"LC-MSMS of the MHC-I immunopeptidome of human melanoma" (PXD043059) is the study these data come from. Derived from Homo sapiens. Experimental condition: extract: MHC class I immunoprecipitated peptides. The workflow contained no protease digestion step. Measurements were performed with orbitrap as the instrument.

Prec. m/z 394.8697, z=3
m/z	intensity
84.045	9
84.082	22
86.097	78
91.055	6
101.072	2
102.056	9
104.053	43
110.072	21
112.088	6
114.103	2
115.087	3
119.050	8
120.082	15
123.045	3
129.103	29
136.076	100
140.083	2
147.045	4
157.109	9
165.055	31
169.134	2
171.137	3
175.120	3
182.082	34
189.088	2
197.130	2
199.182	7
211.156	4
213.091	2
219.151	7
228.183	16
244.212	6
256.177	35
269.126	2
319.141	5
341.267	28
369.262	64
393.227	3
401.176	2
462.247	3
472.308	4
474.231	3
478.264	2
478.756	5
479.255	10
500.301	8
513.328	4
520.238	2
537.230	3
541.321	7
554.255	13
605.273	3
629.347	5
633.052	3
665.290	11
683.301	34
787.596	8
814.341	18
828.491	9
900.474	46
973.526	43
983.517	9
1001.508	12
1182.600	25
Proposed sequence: RVIMERDTY
Conf.: 0.99
Formula: C50H83N15O16S
Species: Homo sapiens
Order not fixed by the main ion series: R1-V2
Identified fragments:
mz,ion
182.082,y(1)
554.255,y(4)
683.301,y(5)
814.341,y(6)
256.177,b(2)
369.262,b(3)
500.301,b(4)
629.347,b(5)
393.227,b(6)^2
900.474,b(7)
537.230,y(4)-NH3
665.290,y(5)-H2O
983.517,b(8)-H2O
228.183,a(2)
341.267,a(3)
472.308,a(4)
1182.600,parent
401.176,int. ERD
84.045,imm. E-H2O
86.097,imm. L/I
102.056,imm. E
104.053,imm. M
112.088,imm. R-NH3
136.076,imm. Y